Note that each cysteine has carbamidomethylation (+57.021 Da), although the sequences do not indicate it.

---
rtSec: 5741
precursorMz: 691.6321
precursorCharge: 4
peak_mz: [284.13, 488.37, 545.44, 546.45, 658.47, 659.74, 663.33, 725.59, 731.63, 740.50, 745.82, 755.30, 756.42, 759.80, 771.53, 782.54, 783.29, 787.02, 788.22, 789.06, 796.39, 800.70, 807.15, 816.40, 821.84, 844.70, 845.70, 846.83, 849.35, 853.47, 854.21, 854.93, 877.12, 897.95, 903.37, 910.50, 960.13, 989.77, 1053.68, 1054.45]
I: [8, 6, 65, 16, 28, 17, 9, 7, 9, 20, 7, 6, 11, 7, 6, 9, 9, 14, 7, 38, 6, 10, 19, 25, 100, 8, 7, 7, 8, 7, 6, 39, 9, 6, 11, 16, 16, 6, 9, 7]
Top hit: DSVVEQILKFSKKGM(ox)SPSQIGVTLR
Match probability: 0.99
Elemental formula: C121H207N33O38S
Monoisotopic mass: 2762.5001 Da
Intensity explained: 49%
Bond coverage: 9 of 24
Taxon: Schizosaccharomyces pombe
Precursor neutral mass: 2762.499 Da
Fragment matches: 284.13 b3-H2O, 488.37 y4, 545.44 y5, 546.45 y5 isotope, 658.47 y6 or b6, 745.82 y20 3+, 771.53 b7, 821.84 y22 3+, 854.21 b15 2+, 854.93 y23 3+, 897.95 b16 2+, 989.77 b18 2+, 1053.68 b19 2+ or y19 2+

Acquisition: The sample was sourced from Schizosaccharomyces pombe OY26. Conditions of this sample: strain: oy26; material: whole cell lysate; extract: in-gel digest with AspN. Digestion enzyme: Asp-N. Acquisition details: instrument LTQ Orbitrap Elite, fragmentation CID. Fragment tolerance: 0.5 m/z.